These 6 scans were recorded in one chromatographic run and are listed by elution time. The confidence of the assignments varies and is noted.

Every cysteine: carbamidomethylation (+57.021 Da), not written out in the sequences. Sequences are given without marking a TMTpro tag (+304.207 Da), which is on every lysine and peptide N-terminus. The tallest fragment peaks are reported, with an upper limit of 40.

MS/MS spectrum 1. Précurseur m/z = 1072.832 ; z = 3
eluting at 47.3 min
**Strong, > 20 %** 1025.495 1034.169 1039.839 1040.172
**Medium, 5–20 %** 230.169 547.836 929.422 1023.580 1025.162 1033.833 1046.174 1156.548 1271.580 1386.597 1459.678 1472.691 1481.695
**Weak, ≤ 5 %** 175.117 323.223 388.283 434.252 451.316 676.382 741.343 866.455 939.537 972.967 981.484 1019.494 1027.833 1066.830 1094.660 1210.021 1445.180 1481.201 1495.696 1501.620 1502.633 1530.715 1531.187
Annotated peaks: [(175.117, "y1"), (741.343, "y7"), (929.422, "y9"), (1156.548, "y11"), (1271.580, "y12"), (1386.597, "y13"), (1501.620, "y14"), (434.252, "b1"), (1094.660, "b4"), (547.836, "b4 2+"), (676.382, "b7-H3PO4 2+"), (866.455, "b10-H3PO4 2+"), (981.484, "b12-H3PO4 2+"), (1039.839, "parent-H3PO4 3+"), (1040.172, "parent-H3PO4 3+ M+1"), (1502.633, "y14 M+1")]
Peptide call: EIKDS[Phospho]TSQHDDDNISTTSGFSSR with an M+1 precursor
Confidence: very weak
Also possible: EIKDSTS[Phospho]QHDDDNISTTSGFSSR with an M+1 precursor, very weak; EIKDST[Phospho]SQHDDDNISTTSGFSSR with an M+1 precursor, very weak
The doubt is over which residue is modified.

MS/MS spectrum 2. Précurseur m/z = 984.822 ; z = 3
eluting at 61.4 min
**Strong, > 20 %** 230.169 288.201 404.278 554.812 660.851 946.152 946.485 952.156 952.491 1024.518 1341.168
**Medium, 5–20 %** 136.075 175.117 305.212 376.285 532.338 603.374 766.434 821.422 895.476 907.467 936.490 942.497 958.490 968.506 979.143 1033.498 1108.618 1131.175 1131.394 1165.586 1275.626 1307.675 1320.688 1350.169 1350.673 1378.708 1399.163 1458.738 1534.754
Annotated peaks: [(175.117, "y1"), (288.201, "y2"), (1108.618, "y7"), (554.812, "y7 2+"), (1320.688, "y9"), (660.851, "y9 2+"), (404.278, "b1"), (532.338, "b2"), (603.374, "b3"), (766.434, "b4"), (895.476, "b5"), (1024.518, "b6"), (1307.675, "b9"), (1378.708, "b10"), (1534.754, "b12-H3PO4"), (376.285, "a1"), (952.156, "parent-H3PO4 3+"), (979.143, "parent-NH3 3+"), (136.075, "immonium Y"), (305.212, "whole tag"), (952.491, "parent-H3PO4 3+ M+1")]
Peptide call: VQAYEEPSVAS[Phospho]SPN[Deamidated]GKESDLR
Confidence: strong
Explained intensity: 60%
Residues the ladder does not order: P7-V9, S11-S12, P13-N14, G15-D19

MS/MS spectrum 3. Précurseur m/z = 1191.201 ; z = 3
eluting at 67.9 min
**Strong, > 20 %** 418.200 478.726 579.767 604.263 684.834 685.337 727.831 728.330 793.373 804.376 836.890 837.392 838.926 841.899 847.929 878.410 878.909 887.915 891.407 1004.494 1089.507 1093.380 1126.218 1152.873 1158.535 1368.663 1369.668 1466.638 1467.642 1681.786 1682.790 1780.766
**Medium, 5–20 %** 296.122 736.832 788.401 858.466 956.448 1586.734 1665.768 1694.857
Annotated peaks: [(418.200, "y3"), (604.263, "y5"), (804.376, "y7"), (891.407, "y8"), (1089.507, "y10"), (1466.638, "y13"), (956.448, "b5"), (478.726, "b5 2+"), (1158.535, "y11-H3PO4"), (579.767, "y11-H3PO4 2+"), (1368.663, "y13-H3PO4"), (684.834, "y13-H3PO4 2+"), (1681.786, "y16-H3PO4"), (858.466, "b5-H3PO4"), (736.832, "b11-H2O 2+"), (1586.734, "b12-NH3"), (793.373, "b12-H2O 2+"), (836.890, "b13-H2O 2+"), (685.337, "y13-H3PO4 2+ M+1"), (837.392, "b13-H2O 2+ M+1"), (1369.668, "y13-H3PO4 M+1"), (1467.642, "y13 M+1"), (1682.790, "y16-H3PO4 M+1")]
Peptide call: RNS[Phospho]VDTATSSSLSTPSEPLS[Phospho]PTSSLGEERN with an M+1 precursor
Confidence: strong
Explained intensity: 65%
Residues the ladder does not order: R1-D5, T6-E17, P18-S20, P21-T22, S24-L25, G26-E27, E28-N30

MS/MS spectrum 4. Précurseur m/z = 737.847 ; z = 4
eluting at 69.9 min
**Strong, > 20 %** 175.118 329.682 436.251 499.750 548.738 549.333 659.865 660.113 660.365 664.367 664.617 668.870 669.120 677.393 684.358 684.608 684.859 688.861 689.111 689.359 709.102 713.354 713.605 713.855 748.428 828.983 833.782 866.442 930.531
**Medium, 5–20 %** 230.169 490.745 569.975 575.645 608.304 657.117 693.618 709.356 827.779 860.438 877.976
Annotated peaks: [(175.118, "y1"), (329.682, "y5 2+"), (548.738, "y9 2+"), (436.251, "b1"), (549.333, "b2"), (677.393, "b3"), (748.428, "b4"), (499.750, "y9-H3PO4 2+"), (660.365, "b3-NH3"), (930.531, "b6-H3PO4"), (877.976, "b10-H3PO4 2+"), (713.354, "parent-H3PO4 4+"), (713.605, "parent-H3PO4 4+ M+1"), (713.855, "parent-H3PO4 4+ M+2")]
Peptide call: MLQAIS[Phospho]PKQS[Phospho]PSSS[Phospho]PTRER
Confidence: weak
Also possible: MLQAIS[Phospho]PKQS[Phospho]PSS[Phospho]SPTRER, very weak; MLQAIS[Phospho]PKQS[Phospho]PS[Phospho]SSPTRER, very weak
The doubt is over which residue is modified.

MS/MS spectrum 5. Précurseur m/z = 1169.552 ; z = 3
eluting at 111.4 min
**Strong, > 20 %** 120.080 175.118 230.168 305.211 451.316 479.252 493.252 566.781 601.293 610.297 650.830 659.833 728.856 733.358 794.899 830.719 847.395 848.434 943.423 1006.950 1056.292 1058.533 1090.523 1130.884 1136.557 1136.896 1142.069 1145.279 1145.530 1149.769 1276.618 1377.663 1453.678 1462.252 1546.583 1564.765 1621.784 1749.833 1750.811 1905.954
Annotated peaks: [(175.118, "y1"), (733.358, "y6"), (847.395, "y7"), (1090.523, "y10"), (1276.618, "y12"), (1377.663, "y13"), (1749.833, "y17"), (848.434, "b6"), (493.252, "b7 2+"), (566.781, "b8 2+"), (943.423, "b15 2+"), (601.293, "b9-H3PO4 2+"), (650.830, "b10-H3PO4 2+"), (1006.950, "b17-NH3 2+"), (1136.557, "parent-H3PO4 3+"), (120.080, "immonium F"), (305.211, "whole tag"), (1136.896, "parent-H3PO4 3+ M+1")]
Peptide call: TEQGGAHFS[Phospho]VSSLAEGSVTSVGSVNPAENFR with an M+1 precursor
Confidence: very weak
Also possible: TEQGGAHFSVSS[Phospho]LAEGSVTSVGSVNPAENFR with an M+1 precursor, very weak; TEQGGAHFSVS[Phospho]SLAEGSVTSVGSVNPAENFR with an M+1 precursor, very weak
The doubt is over which residue is modified.

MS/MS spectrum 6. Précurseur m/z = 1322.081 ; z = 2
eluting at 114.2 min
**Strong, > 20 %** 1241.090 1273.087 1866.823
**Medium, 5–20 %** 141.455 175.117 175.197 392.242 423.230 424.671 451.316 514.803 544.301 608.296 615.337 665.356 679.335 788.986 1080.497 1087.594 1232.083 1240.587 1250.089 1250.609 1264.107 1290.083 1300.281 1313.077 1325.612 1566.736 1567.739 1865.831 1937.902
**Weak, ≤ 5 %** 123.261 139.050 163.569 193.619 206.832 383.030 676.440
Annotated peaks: [(175.117, "y1"), (423.230, "y3"), (665.356, "y5"), (1080.497, "y9"), (1566.736, "y13"), (1865.831, "y16"), (392.242, "b1"), (608.296, "b3-H3PO4"), (679.335, "b4-H3PO4"), (1313.077, "parent-NH3 2+"), (1567.739, "y13 M+1"), (1866.823, "y16 M+1")]
Peptide call: SM[Oxidation]S[Phospho]APSDLEMIGNEDLEFTR with an M+1 precursor
Confidence: strong
Explained intensity: 29%
Residues the ladder does not order: M2-A4, P5-D7, L8-I11, G12-D15, L16-E17, F18-T19

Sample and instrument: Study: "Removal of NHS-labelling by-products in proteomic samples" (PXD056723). The study covers Homo sapiens and Bos taurus. Sample details: strain: Expi293; material: cell line tryptic peptides; treatment: pooled quench conditions; extract: phosphopeptide enriched (Zr IMAC); pooled channels: Tris, hydroxylamine, methylamine quench. For digestion, trypsin was used. The fragmentation method was HCD, and the measurements were made on Orbitrap Ascend.